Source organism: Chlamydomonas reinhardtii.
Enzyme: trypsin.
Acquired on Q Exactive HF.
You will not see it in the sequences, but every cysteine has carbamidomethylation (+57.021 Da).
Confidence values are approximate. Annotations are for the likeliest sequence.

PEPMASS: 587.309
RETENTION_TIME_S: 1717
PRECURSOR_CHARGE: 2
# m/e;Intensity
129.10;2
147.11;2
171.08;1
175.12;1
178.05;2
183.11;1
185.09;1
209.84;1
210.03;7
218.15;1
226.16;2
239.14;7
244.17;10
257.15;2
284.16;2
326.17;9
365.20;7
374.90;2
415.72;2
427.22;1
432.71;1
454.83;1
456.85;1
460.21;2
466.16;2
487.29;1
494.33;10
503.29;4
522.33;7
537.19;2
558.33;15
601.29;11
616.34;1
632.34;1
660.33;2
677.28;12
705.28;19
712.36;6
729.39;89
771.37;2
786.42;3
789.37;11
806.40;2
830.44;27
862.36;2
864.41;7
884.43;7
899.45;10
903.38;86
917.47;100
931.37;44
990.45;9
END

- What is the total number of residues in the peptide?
  It has 10 residues.

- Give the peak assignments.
    917.47 y8
  729.39 y6
  830.44 y7
  326.17 b3-H2O
  239.14 b2-H2O
  365.20 y6(2+)
  712.36 y6-NH3
  503.29 y4
  129.10 y1-H2O
  415.72 y7(2+)
  147.11 y1
  257.15 b2
  218.15 y2
  427.22 b4-H2O

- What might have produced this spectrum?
  [Acetyl]-TISTPEREAK, confident, 99%